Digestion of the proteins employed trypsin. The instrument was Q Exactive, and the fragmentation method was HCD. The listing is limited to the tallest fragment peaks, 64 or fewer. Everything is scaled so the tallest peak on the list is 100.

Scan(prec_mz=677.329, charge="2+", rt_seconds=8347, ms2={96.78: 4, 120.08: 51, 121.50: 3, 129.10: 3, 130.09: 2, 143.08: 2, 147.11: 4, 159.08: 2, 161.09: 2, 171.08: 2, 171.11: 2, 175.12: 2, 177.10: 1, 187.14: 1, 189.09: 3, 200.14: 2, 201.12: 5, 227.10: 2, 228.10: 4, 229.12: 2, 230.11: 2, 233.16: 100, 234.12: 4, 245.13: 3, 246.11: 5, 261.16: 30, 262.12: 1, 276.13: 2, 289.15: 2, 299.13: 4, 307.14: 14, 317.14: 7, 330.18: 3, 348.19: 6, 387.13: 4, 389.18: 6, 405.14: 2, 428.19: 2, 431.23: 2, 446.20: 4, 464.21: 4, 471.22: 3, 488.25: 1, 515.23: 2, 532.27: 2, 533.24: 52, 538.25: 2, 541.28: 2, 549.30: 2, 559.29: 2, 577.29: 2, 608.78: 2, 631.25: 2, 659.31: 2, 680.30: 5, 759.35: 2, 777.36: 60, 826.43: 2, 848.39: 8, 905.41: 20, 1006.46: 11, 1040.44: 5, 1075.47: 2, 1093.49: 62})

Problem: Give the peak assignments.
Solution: 147.11 -> y1 | 307.14 -> y2 | 533.24 -> y4 | 680.30 -> y5 | 777.36 -> y6 | 389.18 -> y6(2+) | 848.39 -> y7 | 905.41 -> y8 | 1006.46 -> y9 | 1093.49 -> y10 | 261.16 -> b2 | 348.19 -> b3 | 577.29 -> b6 | 129.10 -> y1-H2O | 130.09 -> y1-NH3 | 515.23 -> y4-H2O | 759.35 -> y6-H2O | 538.25 -> y10-H2O(2+) | 330.18 -> b3-H2O | 431.23 -> b4-H2O | 488.25 -> b5-H2O | 559.29 -> b6-H2O | 233.16 -> a2 | 549.30 -> a6 | 159.08 -> int TG | 161.09 -> int ST-CO | 171.08 -> int ST-H2O | 189.09 -> int ST | 201.12 -> int IS | 227.10 -> int PE | 228.10 -> int STG-H2O | 230.11 -> int TGA | 245.13 -> int PF | 246.11 -> int STG | 317.14 -> int STGA | 387.13 -> int PEC[Carbamidomethyl] | 471.22 -> int PFPE | 631.25 -> int PFPEC[Carbamidomethyl] | 120.08 -> imm. F

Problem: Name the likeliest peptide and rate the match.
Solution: FISTGAPFPEC[Carbamidomethyl]K
Reliability: secure, 99%

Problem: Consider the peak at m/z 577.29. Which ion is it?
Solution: m/z: 577.29 | Ion: b6 | Description: the first 6 residues (FISTGA), charge 1+

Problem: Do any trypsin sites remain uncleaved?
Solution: None.

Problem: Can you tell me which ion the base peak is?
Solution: m/z 233.16 is identified as a2, representing the first 2 residues (FI), charge 1+, minus CO.